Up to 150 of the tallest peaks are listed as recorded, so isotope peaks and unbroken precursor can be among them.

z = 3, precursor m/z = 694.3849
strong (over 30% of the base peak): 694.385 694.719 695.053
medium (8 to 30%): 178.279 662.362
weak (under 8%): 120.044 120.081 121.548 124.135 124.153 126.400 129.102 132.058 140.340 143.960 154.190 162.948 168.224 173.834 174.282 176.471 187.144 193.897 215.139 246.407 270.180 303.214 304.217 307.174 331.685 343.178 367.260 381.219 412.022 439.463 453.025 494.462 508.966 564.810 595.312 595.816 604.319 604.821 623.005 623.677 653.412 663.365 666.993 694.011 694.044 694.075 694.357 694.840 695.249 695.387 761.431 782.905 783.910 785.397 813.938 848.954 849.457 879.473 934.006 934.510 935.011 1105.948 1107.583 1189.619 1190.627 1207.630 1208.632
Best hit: TIGLAHVADLDTIVPFDKR
Match confidence: fairly high, 90%
Modifications: none
Mass error: +0.6 ppm
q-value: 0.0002
From protein: Methylthioribose kinase (mtnK, O31663)
Taxon: Bacillus subtilis
Observed mass: 2080.133 Da
Order taken from the database: T1-I2, G3-L4, A5-T12, P15-D17, K18-R19
Peak labels:
* 120.081 = imm. F
* 187.144 = a2
* 215.139 = b2
* 303.214 = y2
* 304.217 = y2+i
* 331.685 = y5²⁺
* 381.219 = y6²⁺
* 595.312 = b12-H2O²⁺
* 595.816 = b12-H2O²⁺+i
* 604.319 = b12²⁺
* 604.821 = b12²⁺+i
* 623.005 = y17³⁺
* 662.362 = y5
* 663.365 = y5+i
* 694.385 = precursor³⁺
* 694.719 = precursor³⁺+i
* 695.053 = precursor³⁺+2i
* 695.387 = precursor³⁺+3i
* 761.431 = y6
* 848.954 = y15²⁺
* 849.457 = y15²⁺+i
* 934.006 = y17²⁺
* 934.510 = y17²⁺+i
* 935.011 = y17²⁺+2i
* 1189.619 = b12-H2O
* 1190.627 = b12-H2O+i
* 1207.630 = b12
* 1208.632 = b12+i

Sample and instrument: Sample origin: Bacillus subtilis subsp. subtilis str. 168. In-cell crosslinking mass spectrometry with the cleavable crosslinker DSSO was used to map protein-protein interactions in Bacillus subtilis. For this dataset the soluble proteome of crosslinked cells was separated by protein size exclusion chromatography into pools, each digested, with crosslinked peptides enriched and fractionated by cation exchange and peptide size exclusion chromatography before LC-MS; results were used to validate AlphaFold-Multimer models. Sample details: strain: 168; material: cells, soluble proteome; treatment: in-cell crosslinking with DSSO; extract: crosslinked peptides enriched by cation exchange and size exclusion chromatography. For digestion, trypsin was used. Mass spectrometer: Orbitrap Fusion Lumos.